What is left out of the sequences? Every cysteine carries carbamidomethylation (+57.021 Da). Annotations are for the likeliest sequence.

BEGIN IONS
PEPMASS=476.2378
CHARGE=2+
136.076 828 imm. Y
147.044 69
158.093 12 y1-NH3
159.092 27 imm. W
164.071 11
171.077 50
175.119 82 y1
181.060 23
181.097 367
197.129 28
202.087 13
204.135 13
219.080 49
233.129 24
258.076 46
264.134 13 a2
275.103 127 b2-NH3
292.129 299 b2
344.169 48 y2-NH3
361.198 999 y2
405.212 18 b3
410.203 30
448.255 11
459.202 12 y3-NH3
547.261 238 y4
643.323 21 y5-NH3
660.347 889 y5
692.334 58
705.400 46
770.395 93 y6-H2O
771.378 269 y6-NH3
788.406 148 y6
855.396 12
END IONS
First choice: YQLADWR
Confidence in the match: 99%
Molecular formula: C44H62N12O12 | Calculated monoisotopic mass: 950.4610 Da | Mass error: +0.0 ppm | Matched intensity: 83% | Backbone bonds with an ion: 5 of 6 | Observed mass: 950.461 Da | Order taken from the database: A4-D5

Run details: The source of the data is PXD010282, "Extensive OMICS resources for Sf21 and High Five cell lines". The study covers Spodoptera frugiperda and Trichoplusia ni. Sample conditions: strain: High Five; material: cells; extract: tryptic peptides, high pH reversed-phase prefractionated; method: MaxQuant Andromeda peak list, HCD FTMS. Digestion of the proteins employed trypsin. Fragments with a clear isotope pattern were recalculated as singly charged ions.